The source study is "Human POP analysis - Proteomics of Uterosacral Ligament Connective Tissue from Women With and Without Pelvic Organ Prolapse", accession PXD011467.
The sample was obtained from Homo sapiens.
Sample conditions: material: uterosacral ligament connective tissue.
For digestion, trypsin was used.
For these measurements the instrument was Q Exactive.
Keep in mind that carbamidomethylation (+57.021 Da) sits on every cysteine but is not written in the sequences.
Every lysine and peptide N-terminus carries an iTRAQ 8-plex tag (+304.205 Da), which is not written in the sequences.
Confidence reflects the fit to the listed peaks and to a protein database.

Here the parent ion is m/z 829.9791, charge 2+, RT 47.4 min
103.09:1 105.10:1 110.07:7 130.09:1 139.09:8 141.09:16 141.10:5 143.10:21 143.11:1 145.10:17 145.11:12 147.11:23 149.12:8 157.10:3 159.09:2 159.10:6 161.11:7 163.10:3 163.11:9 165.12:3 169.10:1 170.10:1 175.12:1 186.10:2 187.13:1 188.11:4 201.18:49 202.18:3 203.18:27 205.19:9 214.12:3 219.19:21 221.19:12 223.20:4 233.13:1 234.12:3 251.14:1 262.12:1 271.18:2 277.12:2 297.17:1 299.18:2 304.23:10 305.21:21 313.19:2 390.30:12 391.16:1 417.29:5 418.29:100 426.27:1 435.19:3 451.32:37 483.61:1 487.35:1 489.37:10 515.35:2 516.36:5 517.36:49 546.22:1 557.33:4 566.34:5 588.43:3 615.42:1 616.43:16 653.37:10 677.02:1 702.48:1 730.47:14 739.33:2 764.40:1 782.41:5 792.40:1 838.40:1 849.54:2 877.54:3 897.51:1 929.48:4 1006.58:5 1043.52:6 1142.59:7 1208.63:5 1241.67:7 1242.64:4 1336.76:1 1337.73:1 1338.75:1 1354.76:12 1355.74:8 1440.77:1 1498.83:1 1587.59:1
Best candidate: LVVNFESDK (99%)
Formula: C61[13C]14H123N17[15N]2O22
Calculated mass: 1657.9500 Da
Mass error: -3.9 ppm
Share of listed intensity explained: 47%
Bond coverage: 8 of 8
From protein: Protein-glutamine gamma-glutamyltransferase 2 (TGM2, P21980)
Residues: 664-672
Organism: Homo sapiens
Precursor neutral mass: 1657.944 Da
Fragment ions:
VN internal: 214.12
NF-CO internal: 234.12
NF internal: 262.12
whole tag: 305.21
VVN internal: 313.19
a1: 390.30
b1: 418.29
y1: 451.32
a2: 489.37
b2: 517.36
y2: 566.34
a3: 588.43
b3: 616.43
y3: 653.37
a4: 702.48
b4: 730.47
y4-H2O: 764.40
y4: 782.41
a5: 849.54
b5: 877.54
y5: 929.48
b6: 1006.58
y6: 1043.52
y7: 1142.59
b8: 1208.63
y8: 1241.67